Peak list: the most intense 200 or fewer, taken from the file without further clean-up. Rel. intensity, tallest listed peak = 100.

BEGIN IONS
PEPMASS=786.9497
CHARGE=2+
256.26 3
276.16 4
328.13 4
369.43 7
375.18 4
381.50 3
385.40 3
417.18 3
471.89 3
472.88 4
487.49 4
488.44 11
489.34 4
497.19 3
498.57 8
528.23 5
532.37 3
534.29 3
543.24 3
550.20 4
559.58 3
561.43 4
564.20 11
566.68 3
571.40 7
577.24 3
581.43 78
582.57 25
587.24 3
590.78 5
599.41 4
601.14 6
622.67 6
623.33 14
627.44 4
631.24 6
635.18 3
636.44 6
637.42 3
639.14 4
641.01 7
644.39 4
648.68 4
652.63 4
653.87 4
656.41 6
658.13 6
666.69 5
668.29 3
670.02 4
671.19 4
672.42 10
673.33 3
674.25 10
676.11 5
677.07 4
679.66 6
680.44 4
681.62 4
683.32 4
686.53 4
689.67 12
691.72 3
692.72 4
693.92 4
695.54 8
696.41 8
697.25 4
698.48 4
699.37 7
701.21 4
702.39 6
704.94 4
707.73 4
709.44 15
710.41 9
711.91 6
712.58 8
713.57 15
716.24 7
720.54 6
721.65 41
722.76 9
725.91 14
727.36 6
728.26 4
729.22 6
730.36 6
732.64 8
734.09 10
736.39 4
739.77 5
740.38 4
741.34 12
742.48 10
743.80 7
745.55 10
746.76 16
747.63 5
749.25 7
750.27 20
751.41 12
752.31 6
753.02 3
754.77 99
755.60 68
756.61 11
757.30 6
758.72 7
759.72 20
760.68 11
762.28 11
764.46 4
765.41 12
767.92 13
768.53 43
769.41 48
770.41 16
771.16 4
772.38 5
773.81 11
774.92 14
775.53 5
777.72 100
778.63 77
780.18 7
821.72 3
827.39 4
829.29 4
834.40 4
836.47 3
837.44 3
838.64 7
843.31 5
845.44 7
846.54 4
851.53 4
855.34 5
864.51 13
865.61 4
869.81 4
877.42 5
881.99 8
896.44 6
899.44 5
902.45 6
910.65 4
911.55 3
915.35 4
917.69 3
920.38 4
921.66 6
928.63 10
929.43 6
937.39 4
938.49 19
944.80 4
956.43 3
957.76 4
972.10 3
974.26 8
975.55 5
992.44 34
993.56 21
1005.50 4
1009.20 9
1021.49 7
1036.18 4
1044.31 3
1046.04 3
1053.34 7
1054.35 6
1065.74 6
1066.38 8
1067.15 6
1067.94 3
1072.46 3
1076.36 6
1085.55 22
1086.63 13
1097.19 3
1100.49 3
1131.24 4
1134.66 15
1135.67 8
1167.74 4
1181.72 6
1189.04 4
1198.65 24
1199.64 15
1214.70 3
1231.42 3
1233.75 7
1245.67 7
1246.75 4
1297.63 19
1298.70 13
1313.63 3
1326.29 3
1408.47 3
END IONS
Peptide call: FKVLM(ox)TQQPRPVL - very strong
Modifications: oxidation on M5
Chemical formula: C72H121N19O18S
Order not fixed by the main ion series: P9-R10, P11-V12
Peaks accounted for: 276.16: b2; 328.13: y3; 375.18: b3; 488.44: b4; 489.34: b4 M+1; 581.43: y5; 582.57: y5 M+1; 623.33: b10(2+); 709.44: y6; 713.57: y12(2+); 721.65: b12(2+); 736.39: b6; 777.72: parent-18(2+); 864.51: b7; 865.61: b7 M+1; 938.49: y8; 992.44: b8; 993.56: b8 M+1; 1085.55: y9; 1086.63: y9 M+1; 1198.65: y10; 1199.64: y10 M+1; 1245.67: b10; 1246.75: b10 M+1; 1297.63: y11; 1298.70: y11 M+1

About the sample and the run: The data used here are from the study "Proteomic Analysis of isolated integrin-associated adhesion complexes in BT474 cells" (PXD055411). The sample under study is from Homo sapiens. Sample conditions: strain: BT474; material: isolated integrin-associated adhesion complexes. Instrument = LTQ FT. Fragments were measured at unit resolution, so match them within 0.5 m/z.